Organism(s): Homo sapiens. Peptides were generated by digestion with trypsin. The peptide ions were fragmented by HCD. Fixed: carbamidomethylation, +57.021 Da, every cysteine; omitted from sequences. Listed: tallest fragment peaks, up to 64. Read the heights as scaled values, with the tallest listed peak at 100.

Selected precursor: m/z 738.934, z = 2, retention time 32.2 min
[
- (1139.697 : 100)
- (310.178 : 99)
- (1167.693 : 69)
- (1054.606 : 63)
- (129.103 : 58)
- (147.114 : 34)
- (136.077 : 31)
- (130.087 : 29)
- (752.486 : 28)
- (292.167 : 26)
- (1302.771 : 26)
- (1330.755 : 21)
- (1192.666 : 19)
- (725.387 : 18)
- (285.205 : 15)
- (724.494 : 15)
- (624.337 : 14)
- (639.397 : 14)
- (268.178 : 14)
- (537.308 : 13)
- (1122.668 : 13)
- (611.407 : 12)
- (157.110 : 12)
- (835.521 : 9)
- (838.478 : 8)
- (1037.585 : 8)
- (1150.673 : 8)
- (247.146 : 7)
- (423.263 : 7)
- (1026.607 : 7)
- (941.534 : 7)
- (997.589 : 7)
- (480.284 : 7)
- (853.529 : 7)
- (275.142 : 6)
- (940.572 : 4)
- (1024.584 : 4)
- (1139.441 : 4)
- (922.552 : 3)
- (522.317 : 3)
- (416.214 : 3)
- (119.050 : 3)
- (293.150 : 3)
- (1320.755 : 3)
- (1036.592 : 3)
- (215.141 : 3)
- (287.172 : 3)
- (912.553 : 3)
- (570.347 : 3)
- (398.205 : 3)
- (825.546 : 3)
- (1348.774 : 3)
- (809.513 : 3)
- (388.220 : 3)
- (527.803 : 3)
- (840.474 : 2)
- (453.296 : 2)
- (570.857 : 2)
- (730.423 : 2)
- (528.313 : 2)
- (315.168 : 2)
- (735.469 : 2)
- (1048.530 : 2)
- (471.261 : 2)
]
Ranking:
  RKPASVITSGGIYK | almost certain
PTMs: none
Matched intensity: 86%
Bonds covered: 11 of 13
Precursor neutral mass: 1475.853 Da
Order not fixed by the main ion series: P3-A4, S5-V6
Interpreted peaks:
1139.697	a12
310.178	y2
1167.693	b12
1054.606	b11
129.103	y1-18
147.114	y1
136.077	immonium Y
130.087	y1-17
752.486	b7
292.167	y2-18
1330.755	b13
1192.666	y12
725.387	y7
285.205	b2
624.337	y6
639.397	b6
268.178	b2-17
537.308	y5
611.407	a6
835.521	b8-18
838.478	y8
1037.585	b11-17
1150.673	b12-17
423.263	y3
1026.607	a11
997.589	b10
480.284	y4
853.529	b8
940.572	b9
1024.584	y10
922.552	b9-18
522.317	b5-18
293.150	y2-17
1320.755	y13
1036.592	b11-18
215.141	internal IT
527.803	b11(2+)
453.296	b4
730.423	precursor-17(2+)
315.168	internal SGGI